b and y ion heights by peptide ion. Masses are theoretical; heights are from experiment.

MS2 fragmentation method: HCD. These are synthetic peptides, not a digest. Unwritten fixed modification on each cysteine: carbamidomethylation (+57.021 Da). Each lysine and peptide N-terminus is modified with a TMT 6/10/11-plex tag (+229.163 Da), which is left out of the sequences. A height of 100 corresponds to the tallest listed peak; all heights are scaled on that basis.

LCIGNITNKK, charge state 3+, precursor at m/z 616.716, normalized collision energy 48
343.254 88 b1
376.276 100 y1
474.816 7 y4^2+
503.285 89 b2
588.379 21 y6^2+
616.369 30 b3
616.890 9 y7^2+
673.390 37 b4
733.534 7 y2
787.433 53 b5
847.577 7 y3
900.517 12 b6
948.624 12 y4

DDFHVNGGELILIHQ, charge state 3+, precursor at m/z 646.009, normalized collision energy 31
147.076 24 y1
284.135 80 y2
345.197 4 b1
372.679 100 b4^2+
397.219 14 y3
422.214 18 b5^2+
460.224 41 b2
479.235 20 b6^2+
507.746 10 b7^2+
510.303 14 y4
536.256 6 b8^2+
600.778 59 b9^2+
607.292 48 b3
623.388 9 y5
657.320 93 b10^2+
713.862 68 b11^2+
736.472 9 y6
738.902 5 y13^2+
744.351 24 b4
770.404 46 b12^2+
826.946 6 b13^2+
843.420 3 b5
922.536 4 y8
979.557 11 y9
1093.600 19 y10
1192.668 5 y11

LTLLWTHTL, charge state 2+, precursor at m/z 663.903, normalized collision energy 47
132.102 3 y1
233.150 4 y2
343.254 40 b1
370.208 4 y3
444.302 83 b2
557.386 100 b3
670.470 71 b4
856.549 7 b5
957.597 2 b6

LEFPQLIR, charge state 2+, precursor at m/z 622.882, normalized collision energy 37
175.119 77 y1
288.203 7 y2
343.254 27 b1
401.287 7 y3
472.297 58 b2
529.346 2 y4
619.365 100 b3
626.398 32 y5
716.418 5 b4
773.467 42 y6
844.477 62 b5
902.509 34 y7
957.561 33 b6
1070.645 14 b7

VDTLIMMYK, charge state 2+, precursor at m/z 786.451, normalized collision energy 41
329.239 32 b1
376.276 49 y1
444.266 100 b2
539.339 41 y2
545.313 76 b3
658.397 92 b4
670.380 31 y3
771.481 64 b5
801.420 37 y4
902.522 36 b6
914.504 15 y5
1027.588 5 y6
1033.562 10 b7
1128.636 7 y7
1196.626 2 b8
1243.663 5 y8

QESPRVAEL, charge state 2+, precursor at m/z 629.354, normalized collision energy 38
132.102 11 y1
261.145 7 y2
332.182 5 y3
358.229 51 b1
414.232 83 b5^2+
463.766 12 b6^2+
487.271 76 b2
499.285 21 b7^2+
563.806 80 b8^2+
574.303 100 b3
587.351 4 y5
684.404 27 y6
771.436 54 y7
900.479 31 y8

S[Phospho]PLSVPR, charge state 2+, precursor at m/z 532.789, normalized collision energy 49
175.119 100 y1
272.172 33 y2
371.240 18 y3
397.169 12 b1
458.272 18 y4
571.356 11 y5
668.409 16 y6

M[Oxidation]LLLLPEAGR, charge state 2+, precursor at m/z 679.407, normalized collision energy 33
175.119 28 y1
232.140 4 y2
303.178 100 y3
377.206 33 b1
490.290 18 b2
529.273 42 y5
603.374 23 b3
642.357 30 y6
716.458 30 b4
755.441 31 y7
829.542 31 b5
868.525 21 y8
981.609 24 y9
1055.637 5 b7

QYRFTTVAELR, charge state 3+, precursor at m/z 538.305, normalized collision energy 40
120.081 73 Imm-F
175.119 92 y1
288.203 12 y2
358.229 74 b1
412.734 5 b4^2+
417.246 4 y3
488.283 12 y4
521.292 100 b2
546.812 5 y9^2+
587.351 6 y5
628.343 22 y10^2+
688.399 4 y6
719.898 6 b10^2+
789.446 3 y7
936.515 2 y8
1092.616 2 y9
1255.679 2 y10

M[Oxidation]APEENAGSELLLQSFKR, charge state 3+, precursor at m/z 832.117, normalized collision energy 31
175.119 24 y1
266.692 1 y2^2+
340.226 3 y3^2+
377.206 30 b1
383.742 3 y4^2+
447.772 7 y5^2+
448.243 35 b2
504.314 11 y6^2+
532.377 4 y2
545.295 1 b3
560.856 7 y7^2+
617.398 24 y8^2+
674.338 10 b4
679.445 6 y3
681.919 6 y9^2+
725.435 8 y10^2+
753.946 9 y11^2+
766.477 20 y4
789.464 13 y12^2+
803.381 13 b5
846.486 17 y13^2+
894.536 23 y5
911.007 15 y14^2+
917.424 8 b6
975.528 6 y15^2+
988.461 8 b7
1007.620 30 y6
1024.055 100 y16^2+
1045.482 8 b8
1059.573 49 y17^2+
1120.704 16 y7
1160.617 15 b17^2+
1261.557 12 b10
1374.641 5 b11
1449.863 2 y10
1487.725 4 b12

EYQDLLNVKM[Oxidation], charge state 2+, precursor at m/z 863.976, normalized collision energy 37
359.213 51 b1
522.276 25 b2
523.311 8 y2
539.312 4 y7^2+
650.335 21 b3
736.422 5 y4
765.362 100 b4
781.453 34 b9^2+
849.507 3 y5
878.446 41 b5
962.591 3 y6
991.530 34 b6
1105.573 38 b7
1204.641 24 b8
1205.676 7 y8
1368.740 1 y9

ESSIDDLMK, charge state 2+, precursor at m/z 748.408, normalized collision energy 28
359.213 37 b1
376.276 34 y1
446.245 11 b2
507.316 23 y2
533.277 16 b3
620.400 100 y3
646.361 22 b4
735.427 71 y4
761.388 80 b5
850.454 23 y5
876.415 100 b6
963.538 11 y6
989.499 11 b7
1050.570 13 y7
1120.539 22 b8
1137.602 31 y8